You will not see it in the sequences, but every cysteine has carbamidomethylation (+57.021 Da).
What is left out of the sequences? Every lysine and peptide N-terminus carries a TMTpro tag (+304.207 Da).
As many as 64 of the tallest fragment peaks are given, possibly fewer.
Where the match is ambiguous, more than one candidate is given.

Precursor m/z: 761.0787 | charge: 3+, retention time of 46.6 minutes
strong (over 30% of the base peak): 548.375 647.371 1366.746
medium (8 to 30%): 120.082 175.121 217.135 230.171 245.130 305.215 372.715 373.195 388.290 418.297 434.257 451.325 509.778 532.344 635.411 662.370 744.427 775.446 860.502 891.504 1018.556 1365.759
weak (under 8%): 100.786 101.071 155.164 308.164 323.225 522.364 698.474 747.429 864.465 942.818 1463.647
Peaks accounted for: 101.071 is imm Q; 120.082 is imm F; 217.135 is int. PF-CO; 245.130 is int. PF; 305.215 is tag ion; 418.297 is b1; 451.325 is y1; 509.778 is y7++; 532.344 is b2; 548.375 is y2; 635.411 is y3; 647.371 is b3; 744.427 is b4; 864.465 is y5; 891.504 is b5; 1018.556 is y7
Best hit: LNDPFQPFPGNDSPK
How sure: firm, 99%
Close rivals: none
Modified residues: only the fixed ones
Monoisotopic mass: 2280.2036 Da
Error: +4.7 ppm
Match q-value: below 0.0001
Protein match: Epidermal growth factor receptor substrate 15 (Eps15, P42567)
Organism: Mus musculus
Measured neutral mass: 2280.214 Da

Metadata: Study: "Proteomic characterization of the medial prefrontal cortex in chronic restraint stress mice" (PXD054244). This one is from Mus musculus. Recorded for this sample: material: medial prefrontal cortex. Digestion of the proteins employed trypsin. Tandem mass spectra were obtained on Orbitrap Fusion Lumos.